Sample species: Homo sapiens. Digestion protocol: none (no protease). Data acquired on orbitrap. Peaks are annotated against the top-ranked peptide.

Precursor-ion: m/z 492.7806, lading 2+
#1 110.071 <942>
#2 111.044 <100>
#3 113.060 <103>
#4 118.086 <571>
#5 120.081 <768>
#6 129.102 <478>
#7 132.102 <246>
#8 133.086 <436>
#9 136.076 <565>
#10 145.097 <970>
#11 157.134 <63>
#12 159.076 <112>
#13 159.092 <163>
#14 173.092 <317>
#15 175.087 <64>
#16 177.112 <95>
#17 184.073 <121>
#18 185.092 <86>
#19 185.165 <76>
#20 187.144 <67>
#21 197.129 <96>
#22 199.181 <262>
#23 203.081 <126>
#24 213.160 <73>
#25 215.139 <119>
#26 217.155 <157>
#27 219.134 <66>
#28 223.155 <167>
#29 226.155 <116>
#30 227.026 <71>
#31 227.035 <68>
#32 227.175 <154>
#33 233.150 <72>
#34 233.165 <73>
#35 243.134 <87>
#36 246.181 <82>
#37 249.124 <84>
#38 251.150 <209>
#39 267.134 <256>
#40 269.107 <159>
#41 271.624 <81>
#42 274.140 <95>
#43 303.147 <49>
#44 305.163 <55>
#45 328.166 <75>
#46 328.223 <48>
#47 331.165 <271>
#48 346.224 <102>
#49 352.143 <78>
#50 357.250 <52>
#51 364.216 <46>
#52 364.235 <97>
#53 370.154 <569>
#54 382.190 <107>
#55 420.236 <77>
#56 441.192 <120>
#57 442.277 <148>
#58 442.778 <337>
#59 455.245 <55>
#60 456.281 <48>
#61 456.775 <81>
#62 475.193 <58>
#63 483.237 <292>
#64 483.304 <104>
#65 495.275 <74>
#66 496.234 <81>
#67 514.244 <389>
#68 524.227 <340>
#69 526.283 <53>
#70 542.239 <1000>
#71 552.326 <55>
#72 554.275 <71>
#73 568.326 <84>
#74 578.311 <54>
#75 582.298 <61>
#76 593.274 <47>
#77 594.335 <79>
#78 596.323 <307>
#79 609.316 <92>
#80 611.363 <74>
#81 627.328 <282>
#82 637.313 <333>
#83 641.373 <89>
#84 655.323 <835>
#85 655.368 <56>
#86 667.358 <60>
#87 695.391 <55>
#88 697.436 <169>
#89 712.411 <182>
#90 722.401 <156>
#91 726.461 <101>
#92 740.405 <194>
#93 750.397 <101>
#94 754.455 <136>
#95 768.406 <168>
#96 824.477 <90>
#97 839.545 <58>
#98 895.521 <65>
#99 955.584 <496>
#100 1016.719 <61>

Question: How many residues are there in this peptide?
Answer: Its length is 9 residues.

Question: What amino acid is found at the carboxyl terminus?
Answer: Valine, written V.

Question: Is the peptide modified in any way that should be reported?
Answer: No, none.

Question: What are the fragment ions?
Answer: 118.086 = y1 +V, 217.155 = y2 +V, 173.092 = b2 +TA, 274.140 = b3 +T, 542.239 = b5 +MH, 271.624 = b5(2+), 655.323 = b6 +I, 328.166 = b6(2+), 768.406 = b7 +L, 524.227 = b5-H2O, 637.313 = b6-H2O, 750.397 = b7-H2O, 145.097 = a2, 514.244 = a5, 627.328 = a6, 352.143 = int TMH-H2O, 364.235 = int HIL, 370.154 = int TMH, 382.190 = int MHI, 441.192 = int ATMH, 483.237 = int TMHI, 495.275 = int MHIL, 110.071 = immonium H

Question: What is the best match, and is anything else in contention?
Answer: TATMHILVV (98%)

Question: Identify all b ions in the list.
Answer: b2, b3, b5, b6 and b7.

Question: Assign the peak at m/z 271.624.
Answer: m/z 271.624 is due to b5(2+), that is, the first 5 residues (TATMH), charge 2+.